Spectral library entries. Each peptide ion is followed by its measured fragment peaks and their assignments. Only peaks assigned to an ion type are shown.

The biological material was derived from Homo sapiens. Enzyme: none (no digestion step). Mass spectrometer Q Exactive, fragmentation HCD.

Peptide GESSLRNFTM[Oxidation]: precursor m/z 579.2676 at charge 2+
84.04 (rel. 7) [E-H2O immonium]
86.10 (rel. 14) [L/I immonium]
102.06 (rel. 10) [E immonium]
120.08 (rel. 7) [F immonium]
159.08 (rel. 50) [a2]
166.05 (rel. 100) [y1]
175.07 (rel. 3) [internal-SS]
187.07 (rel. 54) [b2]
203.10 (rel. 5) [y2-CH4SO]
249.09 (rel. 8) [y2-H2O]
256.09 (rel. 4) [b3-H2O]
267.10 (rel. 45) [y2]
274.10 (rel. 7) [b3]
343.13 (rel. 5) [b4-H2O]
414.17 (rel. 3) [y3]
446.22 (rel. 3) [b8^2]
477.23 (rel. 5) [y8-H2O^2]
486.23 (rel. 4) [y8^2]
487.74 (rel. 3) [b9-H2O^2]
570.26 (rel. 5) [prec-H2O^2]
620.32 (rel. 4) [y5-CH4SO]
630.32 (rel. 10) [b6]
684.31 (rel. 20) [y5]
733.39 (rel. 4) [y6-CH4SO]
744.36 (rel. 8) [b7]
797.40 (rel. 16) [y6]
820.43 (rel. 6) [y7-CH4SO]
863.44 (rel. 14) [a8]
873.42 (rel. 4) [b8-H2O]
874.41 (rel. 3) [b8-NH3]
884.43 (rel. 20) [y7]
891.43 (rel. 24) [b8]
907.46 (rel. 15) [y8-CH4SO]
953.44 (rel. 5) [y8-H2O]
964.48 (rel. 8) [a9]
971.46 (rel. 45) [y8]
974.48 (rel. 11) [b9-H2O]
992.48 (rel. 32) [b9]
Assignment confidence: very strong

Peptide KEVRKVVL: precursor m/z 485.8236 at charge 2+
72.08 (rel. 60) [V immonium]
84.04 (rel. 11) [E-H2O immonium]
84.08 (rel. 78) [K-NH3 immonium]
86.10 (rel. 43) [L/I immonium]
101.11 (rel. 6) [a1]
102.06 (rel. 12) [E immonium]
132.10 (rel. 17) [y1]
231.17 (rel. 24) [y2]
240.13 (rel. 25) [b2-H2O]
258.14 (rel. 6) [b2]
361.74 (rel. 13) [b6-H2O^2]
370.74 (rel. 19) [b6^2]
411.76 (rel. 38) [b7-NH3^2]
420.28 (rel. 100) [b7^2]
477.31 (rel. 55) [prec-NH3^2]
641.41 (rel. 6) [b5]
713.51 (rel. 22) [y6]
740.48 (rel. 22) [b6]
842.55 (rel. 33) [y7]
Assignment confidence: very strong

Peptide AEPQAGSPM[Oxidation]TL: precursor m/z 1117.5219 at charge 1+
226.12 (rel. 8) [internal-PQ]
227.10 (rel. 2) [internal-EP]
245.10 (rel. 17) [internal-PM[Oxidation]]
297.16 (rel. 8) [internal-PQA]
298.14 (rel. 2) [b3]
346.14 (rel. 5) [internal-PM[Oxidation]T]
354.18 (rel. 3) [internal-PQAG]
413.24 (rel. 5) [y4-CH4SO]
433.18 (rel. 2) [internal-SPM[Oxidation]T]
441.21 (rel. 9) [internal-PQAGS]
459.23 (rel. 13) [y4-H2O]
477.24 (rel. 100) [y4]
497.24 (rel. 7) [b5]
546.26 (rel. 2) [y5-H2O]
554.26 (rel. 3) [b6]
564.27 (rel. 13) [y5]
603.28 (rel. 11) [y6-H2O]
621.29 (rel. 5) [y6]
623.28 (rel. 5) [b7-H2O]
624.26 (rel. 3) [b7-NH3]
641.29 (rel. 23) [b7]
674.32 (rel. 4) [y7-H2O]
692.33 (rel. 10) [y7]
802.38 (rel. 7) [y8-H2O]
853.44 (rel. 17) [y9-CH4SO]
885.37 (rel. 3) [b9]
899.43 (rel. 11) [y9-H2O]
917.44 (rel. 71) [y9]
Assignment confidence: very strong